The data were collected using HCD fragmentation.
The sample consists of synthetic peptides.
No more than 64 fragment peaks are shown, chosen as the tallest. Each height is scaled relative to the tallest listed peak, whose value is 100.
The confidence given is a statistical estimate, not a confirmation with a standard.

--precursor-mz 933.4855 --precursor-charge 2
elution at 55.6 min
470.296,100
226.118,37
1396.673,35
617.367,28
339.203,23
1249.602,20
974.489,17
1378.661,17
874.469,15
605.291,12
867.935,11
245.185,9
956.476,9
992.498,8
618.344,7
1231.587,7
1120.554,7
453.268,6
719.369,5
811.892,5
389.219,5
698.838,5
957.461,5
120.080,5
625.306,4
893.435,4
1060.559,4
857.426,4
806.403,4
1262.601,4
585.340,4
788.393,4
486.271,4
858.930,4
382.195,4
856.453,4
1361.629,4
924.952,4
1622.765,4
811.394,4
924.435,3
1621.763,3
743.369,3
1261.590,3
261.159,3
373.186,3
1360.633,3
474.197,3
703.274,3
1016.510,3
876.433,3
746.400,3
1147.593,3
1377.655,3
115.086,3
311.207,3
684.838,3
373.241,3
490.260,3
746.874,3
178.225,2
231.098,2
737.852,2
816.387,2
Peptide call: IFQTQTSSVQEFPQLI (prob. 99%)
Calculated monoisotopic mass: 1864.9571 Da | Mass error: -0.3 ppm | Bonds covered: 12 of 15
Peak labels: 245.19: y2, 373.24: y3, 470.30: y4, 617.37: y5, 746.40: y6, 874.47: y7, 1060.56: y9, 1147.59: y10, 261.16: b2, 389.22: b3, 490.26: b4, 719.37: b6, 806.40: b7, 893.44: b8, 992.50: b9, 1120.55: b10, 1249.60: b11, 1396.67: b12, 1621.76: b14, 453.27: y4-NH3, 856.45: y7-H2O, 857.43: y7-NH3, 788.39: b7-H2O, 974.49: b9-H2O, 1231.59: b11-H2O, 1378.66: b12-H2O, 226.12: PQ internal, 339.20: PQL internal, 373.19: FPQ internal, 486.27: FPQL internal, 120.08: imm(F), 1622.77: b14 iso1